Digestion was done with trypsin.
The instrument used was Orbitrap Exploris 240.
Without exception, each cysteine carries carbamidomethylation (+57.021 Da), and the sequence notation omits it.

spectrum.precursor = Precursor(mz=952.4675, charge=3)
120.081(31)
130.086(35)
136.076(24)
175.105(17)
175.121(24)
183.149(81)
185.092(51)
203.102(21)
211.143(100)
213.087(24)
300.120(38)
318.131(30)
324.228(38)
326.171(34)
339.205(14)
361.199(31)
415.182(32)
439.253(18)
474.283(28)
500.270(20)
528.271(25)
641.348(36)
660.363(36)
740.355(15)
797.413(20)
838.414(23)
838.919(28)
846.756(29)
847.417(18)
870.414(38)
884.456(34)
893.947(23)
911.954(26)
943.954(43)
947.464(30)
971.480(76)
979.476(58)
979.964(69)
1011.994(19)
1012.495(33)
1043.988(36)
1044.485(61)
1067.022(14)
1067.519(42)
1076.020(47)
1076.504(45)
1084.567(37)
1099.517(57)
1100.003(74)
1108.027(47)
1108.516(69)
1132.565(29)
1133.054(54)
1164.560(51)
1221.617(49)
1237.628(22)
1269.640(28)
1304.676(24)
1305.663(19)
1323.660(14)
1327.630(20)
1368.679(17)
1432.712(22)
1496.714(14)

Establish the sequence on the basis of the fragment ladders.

The 3+ precursor ion, m/z 952.4675, has neutral mass 2854.381 Da.

y-ion ladder, read starting at the C-terminus, from H2O plus a proton (19.018):
y1 175.121: +156.103 = R
y2 361.199: +186.078 = W
y3 474.283: +113.084 = L/I
y4 660.363: +186.080 = W
y5 797.413: +137.050 = H
y6 884.456: +87.043 = S
y7 971.480: +87.024 = S
y8 1084.567: +113.087 = L/I
y9 1221.617: +137.050 = H
y11 1496.714: +275.097 = a gap that fits M(+15.99) + Q (order open)
What remains between the final y ion and the whole peptide (MH+)? 1358.67 = a stretch of undetermined residues

Stepping through the b ions from the N-terminus, beginning from a proton (1.007):
b2 203.102: +202.095 = a gap that fits A + M, or T + T (order open)
b3 318.131: +115.029 = D
b4 415.182: +97.051 = P
b5 528.271: +113.089 = L/I
b6 641.348: +113.077 = L/I

From b 641.348, y 1496.714 and the neutral mass: 718.33 = a stretch of undetermined residues

That gives (202.095 Da)DPLL(718.33 Da)(275.097 Da)HLSSHWLWR; these steps do not settle the rest. Read L as L or I.

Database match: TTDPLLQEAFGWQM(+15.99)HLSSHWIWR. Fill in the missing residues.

202.095: TT, 202.095 by calculation
718.33: QEAFGW, 718.307 by calculation
275.097: QM(+15.99), 275.094 by calculation
Whole peptide: calculated 2854.365 Da, measured 2854.381.

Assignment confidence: good, 85%
Identified fragments:
- 120.081: immonium F
- 175.105: a2
- 175.121: y1
- 183.149: int. PL-CO
- 185.092: b2-H2O
- 203.102: b2
- 211.143: int. PL
- 213.087: int. DP
- 300.120: b3-H2O
- 318.131: b3
- 324.228: int. PLL
- 326.171: int. DPL
- 361.199: y2
- 415.182: b4
- 439.253: int. DPLL
- 474.283: y3
- 500.270: a5
- 528.271: b5
- 641.348: b6
- 660.363: y4
- 740.355: y11-NH3++
- 797.413: y5
- 838.414: y13-CH4SO++
- 838.919: y13-CH4SO++ M+1
- 846.756: y20+++
- 870.414: y13++
- 884.456: y6
- 911.954: y14-CH4SO++
- 943.954: y14++
- 947.464: y15-CH4SO++
- 971.480: y7
- 979.476: y15++
- 1011.994: y16-CH4SO++
- 1012.495: y16-CH4SO++ M+1
- 1043.988: y16++
- 1044.485: y16++ M+1
- 1076.020: y17-CH4SO++
- 1084.567: y8
- 1099.517: b10-NH3
- 1108.027: y17++
- 1132.565: y18-CH4SO++
- 1164.560: y18++
- 1221.617: y9
- 1237.628: y20-CH4SO++
- 1269.640: y20++
- 1304.676: y10-CH4SO
- 1368.679: y10
- 1496.714: y11